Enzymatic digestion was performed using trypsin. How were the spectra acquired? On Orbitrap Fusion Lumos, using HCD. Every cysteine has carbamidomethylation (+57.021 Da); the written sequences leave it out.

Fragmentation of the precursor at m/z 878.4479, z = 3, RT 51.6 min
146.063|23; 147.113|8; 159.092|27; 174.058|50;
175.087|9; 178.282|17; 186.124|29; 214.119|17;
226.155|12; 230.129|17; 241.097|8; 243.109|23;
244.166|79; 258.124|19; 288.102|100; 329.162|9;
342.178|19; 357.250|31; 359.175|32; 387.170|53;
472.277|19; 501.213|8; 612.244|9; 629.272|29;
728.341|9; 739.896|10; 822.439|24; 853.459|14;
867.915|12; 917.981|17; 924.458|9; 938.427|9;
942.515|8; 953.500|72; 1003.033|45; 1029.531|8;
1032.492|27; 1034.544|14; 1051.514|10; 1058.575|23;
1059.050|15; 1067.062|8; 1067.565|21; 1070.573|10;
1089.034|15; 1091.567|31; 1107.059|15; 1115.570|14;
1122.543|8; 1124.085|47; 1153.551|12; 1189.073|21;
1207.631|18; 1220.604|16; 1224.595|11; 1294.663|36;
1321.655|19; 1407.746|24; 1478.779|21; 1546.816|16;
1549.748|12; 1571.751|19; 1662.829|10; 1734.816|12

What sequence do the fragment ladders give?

Given a precursor m/z of 878.4479 and a charge of 3+, the neutral mass equals 2632.322 Da.

y fragments, read from the C-terminus, starting with one water and one proton (19.018):
y1 147.113: +128.095 = K
y2 244.166: +97.053 = P
y3 357.250: +113.084 = L/I
y4 472.277: +115.027 = D
y(n) 942.515: +470.238 = a gap (residues unknown)
y(n) 1070.573: +128.058 = Q
y(n) 1207.631: +137.058 = H
y(n) 1294.663: +87.032 = S
y(n) 1407.746: +113.083 = L/I
y(n) 1478.779: +71.033 = A
Last y ion to MH+: 1154.55 = a gap (residues unknown)

b-ion ladder, read starting at the N-terminus, from a single proton (1.007):
b1 174.058: +173.051 = M with the terminal +42.01
b2 288.102: +114.044 = N
b3 387.170: +99.068 = V
b4 501.213: +114.043 = N
b5 629.272: +128.059 = Q
b6 728.341: +99.069 = V

Joining the ladders at b 728.341 and y 1478.779: 427.22 = a gap (residues unknown)

Sequence with mass gaps: (ac)-MNVNQV[gap 427.22]ALSHQ[gap 470.238]DLPK. L is written for L/I.

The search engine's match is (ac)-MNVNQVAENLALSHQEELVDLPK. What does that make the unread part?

AENL weighs 427.207, for the gap of 427.22.
EELV weighs 470.238, for the gap of 470.238.
The peptide's calculated mass is 2632.317 Da.

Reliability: 0.99
Peak assignments: 147.113: y1, 244.166: y2, 357.250: y3, 472.277: y4, 942.515: y8, 1070.573: y9, 1207.631: y10, 1294.663: y11, 1407.746: y12, 1478.779: y13, 739.896: y13++, 853.459: y15++, 917.981: y16++, 953.500: y17++, 1003.033: y18++, 1067.062: y19++, 1124.085: y20++, 174.058: b1, 288.102: b2, 387.170: b3, 501.213: b4, 629.272: b5, 728.341: b6, 226.155: y2-H2O, 1115.570: y20-NH3++, 612.244: b5-NH3, 1321.655: b12-H2O, 146.063: a1, 359.175: a3, 186.124: NV-CO internal, 214.119: NV internal, 243.109: NQ internal, 342.178: VNQ internal